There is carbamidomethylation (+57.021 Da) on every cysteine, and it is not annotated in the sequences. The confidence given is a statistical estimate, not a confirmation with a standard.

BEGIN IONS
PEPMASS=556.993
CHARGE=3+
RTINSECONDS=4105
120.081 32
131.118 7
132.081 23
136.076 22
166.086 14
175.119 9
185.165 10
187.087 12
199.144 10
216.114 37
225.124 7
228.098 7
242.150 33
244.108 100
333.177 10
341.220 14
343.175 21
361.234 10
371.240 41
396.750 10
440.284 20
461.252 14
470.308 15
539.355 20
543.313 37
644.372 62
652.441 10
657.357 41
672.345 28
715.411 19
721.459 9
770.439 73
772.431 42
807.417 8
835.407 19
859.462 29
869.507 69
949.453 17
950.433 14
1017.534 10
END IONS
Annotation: 175.119 (y1) | 371.240 (y3) | 470.308 (y4) | 644.372 (y6) | 715.411 (y7) | 772.431 (y8) | 859.462 (y9) | 1017.534 (y11) | 242.150 (b2) | 341.220 (b3) | 440.284 (b4) | 539.355 (b5) | 652.441 (b6) | 225.124 (b2-NH3) | 721.459 (b7-H2O)
Best hit: IQVVVLSASGASSVPVR [99%]
Modifications: none | Molecular formula: C73H129N21O23 | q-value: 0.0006 | Protein match: Heparan sulfate proteoglycan 2 (Hspg2, F1LTJ5) | Location: 2053-2069

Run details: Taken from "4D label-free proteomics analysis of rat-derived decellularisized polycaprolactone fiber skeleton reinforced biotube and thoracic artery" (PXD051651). The sample analysed here came from Rattus norvegicus. Sample conditions: material: decellularized polycaprolactone fiber reinforced biotube. Proteins were subjected to digestion with trypsin. MS instrument: Orbitrap Fusion | fragmentation: HCD.